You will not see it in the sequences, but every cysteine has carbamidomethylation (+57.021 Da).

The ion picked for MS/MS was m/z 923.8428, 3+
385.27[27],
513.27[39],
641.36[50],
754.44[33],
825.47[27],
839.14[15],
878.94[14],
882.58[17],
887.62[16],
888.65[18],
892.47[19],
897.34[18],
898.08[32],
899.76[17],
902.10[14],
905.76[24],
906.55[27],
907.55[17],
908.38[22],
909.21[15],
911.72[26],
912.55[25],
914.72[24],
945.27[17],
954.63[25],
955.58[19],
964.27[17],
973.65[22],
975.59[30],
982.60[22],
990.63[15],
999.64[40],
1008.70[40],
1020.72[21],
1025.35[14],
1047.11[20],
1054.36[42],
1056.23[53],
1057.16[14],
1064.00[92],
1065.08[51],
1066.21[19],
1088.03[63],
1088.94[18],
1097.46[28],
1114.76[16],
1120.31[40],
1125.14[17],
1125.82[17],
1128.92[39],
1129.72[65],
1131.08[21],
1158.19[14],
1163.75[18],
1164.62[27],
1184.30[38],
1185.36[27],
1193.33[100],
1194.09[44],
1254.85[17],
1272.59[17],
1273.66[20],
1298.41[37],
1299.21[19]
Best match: RVLYIGSSVPLETTEGLEAIQQPLR [90%]
Modifications: none; Calculated monoisotopic mass: 2768.5072 Da; Explained intensity: 36%; Observed mass: 2768.507 Da
Fragment matches: 385.27 y3+ | 513.27 y4+ | 641.36 y5+ | 754.44 y6+ | 825.47 y7+ | 898.08 y16++ | 908.38 b17++ | 954.63 y8+ | 955.58 y8+ 13C | 975.59 b9+ | 999.64 b19-H2O++ | 1008.70 b19++ | 1056.23 b20-H2O++ | 1128.92 b21++ | 1184.30 b22-H2O++ | 1193.33 b22++ | 1298.41 b24++

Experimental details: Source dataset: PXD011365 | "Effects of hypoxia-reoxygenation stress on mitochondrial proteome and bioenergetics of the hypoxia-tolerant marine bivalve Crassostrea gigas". Sampled organism(s): Magallana gigas. Conditions of this sample: material: gill mitochondria; extract: phosphoprotein-enriched mitochondrial proteins. The proteins underwent trypsin digestion. Fragment masses are of low resolution, good to about 0.5 m/z.